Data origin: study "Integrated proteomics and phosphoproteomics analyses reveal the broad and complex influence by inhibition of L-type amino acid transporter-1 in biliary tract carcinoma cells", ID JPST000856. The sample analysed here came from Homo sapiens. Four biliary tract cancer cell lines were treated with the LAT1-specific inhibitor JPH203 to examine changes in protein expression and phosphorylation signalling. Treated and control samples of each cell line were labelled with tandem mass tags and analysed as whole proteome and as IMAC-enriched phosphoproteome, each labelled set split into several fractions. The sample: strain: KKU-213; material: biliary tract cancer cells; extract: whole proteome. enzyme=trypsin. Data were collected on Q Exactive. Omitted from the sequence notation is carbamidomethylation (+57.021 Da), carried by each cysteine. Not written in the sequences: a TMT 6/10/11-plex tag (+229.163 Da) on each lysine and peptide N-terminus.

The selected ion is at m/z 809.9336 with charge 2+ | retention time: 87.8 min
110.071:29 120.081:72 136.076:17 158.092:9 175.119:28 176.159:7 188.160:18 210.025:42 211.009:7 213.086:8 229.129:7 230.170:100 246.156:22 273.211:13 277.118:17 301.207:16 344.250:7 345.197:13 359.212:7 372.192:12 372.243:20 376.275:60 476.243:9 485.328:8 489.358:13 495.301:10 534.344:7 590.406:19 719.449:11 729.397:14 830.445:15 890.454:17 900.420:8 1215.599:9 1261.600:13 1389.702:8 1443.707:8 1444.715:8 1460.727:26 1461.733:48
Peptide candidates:
- AALEDTLAETEAR [probable]
Mods: only the fixed ones; Elemental formula: C65[13C]4H116N17[15N]O26; Monoisotopic mass: 1617.8413 Da; Intensity explained: 36%; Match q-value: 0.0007; Neutral mass: 1617.853 Da
Ions assigned:
230.170: whole tag
175.119: y1
246.156: y2
372.243: b2
890.454: y8
301.207: b1
830.445: b6
729.397: b5
273.211: a1
158.092: y1-NH3
476.243: y4
485.328: b3
344.250: a2
229.129: y2-NH3